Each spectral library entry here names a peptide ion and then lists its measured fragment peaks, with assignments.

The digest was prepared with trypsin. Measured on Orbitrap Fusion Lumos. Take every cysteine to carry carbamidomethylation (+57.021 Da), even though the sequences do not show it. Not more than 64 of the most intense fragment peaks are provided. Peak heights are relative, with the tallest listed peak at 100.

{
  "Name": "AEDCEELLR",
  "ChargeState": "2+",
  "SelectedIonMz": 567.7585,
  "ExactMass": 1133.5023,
  "msms": [[102.055,14.1,"imm(E)"],[133.043,4.2,"imm(C(cam))"],[133.060,5.6],[143.117,4.2],[155.081,12.8],[171.112,2.1],[173.092,47.5,"a2"],[175.119,25.8,"y1"],[196.144,4.2],[197.128,2.2],[199.071,3.3],[201.087,25.3,"b2"],[214.155,3.4],[227.066,3.7,"internal-ED-H2O"],[241.081,2.2,"internal-EE-H2O"],[244.165,6.4],[245.076,3.3,"internal-ED"],[248.071,2.0,"internal-DC-CO"],[259.091,2.8,"internal-EE"],[264.134,6.0],[271.175,2.6,"y2-NH3"],[276.064,5.2,"internal-DC"],[284.197,3.0],[288.202,13.5,"y2"],[290.079,2.9,"internal-CE"],[314.097,2.3],[316.113,7.0,"b3"],[387.096,3.5,"internal-EDC-H2O"],[401.286,17.6,"y3"],[405.107,2.7,"internal-EDC"],[419.122,3.6,"internal-CEE"],[427.211,3.1],[483.753,4.5],[510.254,2.1],[512.318,3.0,"y4-H2O"],[530.329,30.2,"y4"],[534.149,4.4,"internal-EDCE"],[546.790,2.2],[637.293,7.1],[641.360,7.2,"y5-H2O"],[659.371,38.2,"y5"],[673.325,3.4],[749.366,2.1],[750.380,2.6],[751.375,4.1],[753.417,2.5],[801.388,2.5,"y6-H2O"],[802.378,3.6,"y6-NH3"],[819.402,54.0,"y6"],[836.387,9.4],[853.415,4.1],[892.449,4.5],[893.451,12.2],[916.417,2.6,"y7-H2O"],[917.414,5.5],[934.427,100.0,"y7"],[949.464,2.1],[980.508,2.9],[1045.458,9.2,"y8-H2O"],[1063.465,2.4,"y8"],[1064.477,3.4],[1073.451,3.1],[1116.589,8.9],[1135.601,82.8]]
}
P(correct): 0.99

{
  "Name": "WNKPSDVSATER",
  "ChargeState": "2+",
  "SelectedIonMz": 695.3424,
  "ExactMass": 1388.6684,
  "msms": [[110.071,1.1],[113.107,1.0],[129.093,1.3],[129.102,16.2],[130.064,1.8],[136.075,1.1],[159.091,11.8,"imm(W)"],[170.059,3.4],[175.118,3.5,"y1"],[187.086,1.9],[204.019,1.3],[209.091,3.5],[214.097,5.3],[226.118,4.8],[243.144,5.9,"internal-NK"],[284.102,10.6,"b2-NH3"],[284.169,2.7],[301.129,4.7,"b2"],[333.981,1.3],[394.182,1.9],[395.171,4.8],[399.190,1.4],[412.197,6.2,"b3-NH3"],[481.231,1.8,"y9++"],[521.248,2.1],[545.277,8.1,"y10++"],[549.244,2.3],[563.283,3.4,"y5"],[608.293,2.6],[615.208,1.6],[662.345,13.1,"y6"],[672.830,1.7],[677.340,2.0],[683.390,2.4],[777.366,2.1,"y7"],[864.407,6.7,"y8"],[943.432,1.7],[944.433,2.5,"y9-NH3"],[961.456,100.0,"y9"],[1071.542,3.8,"y10-H2O"],[1089.550,8.5,"y10"],[1203.596,1.6,"y11"],[1372.652,4.9],[1389.690,29.5]]
}
P(correct): 0.99